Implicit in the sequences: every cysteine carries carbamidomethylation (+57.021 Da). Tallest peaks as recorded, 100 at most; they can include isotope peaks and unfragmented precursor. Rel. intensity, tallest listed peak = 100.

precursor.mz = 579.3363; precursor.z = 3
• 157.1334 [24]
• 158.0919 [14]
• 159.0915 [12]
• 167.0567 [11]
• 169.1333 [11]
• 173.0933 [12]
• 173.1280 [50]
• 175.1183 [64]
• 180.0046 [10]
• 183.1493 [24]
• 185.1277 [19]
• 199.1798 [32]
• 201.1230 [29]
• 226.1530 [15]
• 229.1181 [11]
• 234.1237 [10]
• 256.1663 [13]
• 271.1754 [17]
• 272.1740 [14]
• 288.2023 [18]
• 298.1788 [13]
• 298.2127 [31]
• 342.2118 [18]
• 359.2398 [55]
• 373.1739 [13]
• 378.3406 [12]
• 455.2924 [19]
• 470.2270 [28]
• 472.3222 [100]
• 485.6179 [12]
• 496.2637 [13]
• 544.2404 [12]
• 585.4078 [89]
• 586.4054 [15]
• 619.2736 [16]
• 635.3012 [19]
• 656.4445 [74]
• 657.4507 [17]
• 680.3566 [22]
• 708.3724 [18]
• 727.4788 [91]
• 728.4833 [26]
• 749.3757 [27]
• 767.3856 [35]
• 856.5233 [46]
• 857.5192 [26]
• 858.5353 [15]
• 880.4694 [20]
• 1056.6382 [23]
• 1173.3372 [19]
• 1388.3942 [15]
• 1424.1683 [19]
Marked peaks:
internal-AL-CO	157.13
y(1)-NH3	158.09
internal-LS-CO	173.13
y(1)	175.12
internal-AL	185.13
internal-LS	201.12
b(2)	226.15
internal-AAL	256.17
y(2)-NH3	271.18
y(2)	288.20
internal-ALI	298.21
y(3)-NH3	342.21
y(3)	359.24
y(4)-NH3	455.29
b(4)	470.23
y(4)	472.32
b(9)-H2O^2	496.26
y(5)	585.41
y(6)	656.44
y(6)+i	657.45
b(6)	680.36
y(7)	727.48
y(7)+i	728.48
b(7)-H2O	749.38
b(7)	767.39
y(8)	856.52
y(8)+i	857.52
b(8)	880.47
y(10)	1056.64
Peptide: PKEDPLSLEAALIAIR
Reliability: 0.99
Modifications: none
Mass error: -0.5 ppm
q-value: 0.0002
Species: Madurella mycetomatis
Order not fixed by the main ion series: P1-K2, E3-D4, P5-L6

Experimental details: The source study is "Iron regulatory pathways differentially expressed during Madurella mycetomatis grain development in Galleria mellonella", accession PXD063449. The origin of the sample is Madurella mycetomatis. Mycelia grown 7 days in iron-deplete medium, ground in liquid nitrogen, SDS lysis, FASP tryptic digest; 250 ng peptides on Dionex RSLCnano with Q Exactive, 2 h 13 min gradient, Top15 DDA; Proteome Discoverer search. Recorded for this sample: strain: MM55; material: mycelia; treatment: iron limitation; time: 7 days; medium: iron-deplete yeast nitrogen base with glucose and glutamine, pH 6.5; extract: SDS lysate, FASP tryptic digest. Enzyme used for proteolysis: trypsin. Setup: Q Exactive, HCD.